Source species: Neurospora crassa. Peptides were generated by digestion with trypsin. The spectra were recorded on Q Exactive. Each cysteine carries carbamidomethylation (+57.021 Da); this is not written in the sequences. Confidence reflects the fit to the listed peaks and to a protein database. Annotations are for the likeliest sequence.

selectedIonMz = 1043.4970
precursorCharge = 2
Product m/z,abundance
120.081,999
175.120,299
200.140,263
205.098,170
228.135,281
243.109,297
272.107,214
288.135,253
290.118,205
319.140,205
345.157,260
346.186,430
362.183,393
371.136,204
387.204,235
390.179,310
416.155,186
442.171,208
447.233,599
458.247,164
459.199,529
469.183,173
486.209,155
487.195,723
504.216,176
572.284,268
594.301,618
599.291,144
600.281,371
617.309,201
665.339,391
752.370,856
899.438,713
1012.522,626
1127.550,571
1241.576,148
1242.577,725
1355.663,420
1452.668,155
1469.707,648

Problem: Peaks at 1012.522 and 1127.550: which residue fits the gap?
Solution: Measured gap 115.028 versus residue mass 115.027: a match to aspartate (D).

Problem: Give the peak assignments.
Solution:
mz,ion
120.081,imm. F
752.370,y8
1242.577,y12
487.195,b6-NH3
899.438,y9
1469.707,y14
1012.522,y10
594.301,y6
447.233,y5
1127.550,y11
346.186,y4
1355.663,y13
362.183,a5
665.339,y7
600.281,b7-NH3
390.179,b5
175.120,y1
243.109,int(GAN)
228.135,int(NI)
200.140,int(NI-CO)
319.140,b4
617.309,b7
504.216,b6
205.098,int(GF)
1452.668,y14-NH3
486.209,b6-H2O
599.291,b7-H2O

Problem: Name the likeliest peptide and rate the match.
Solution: {"GGFGANINLDDLFSAFTGGGR": "99%"}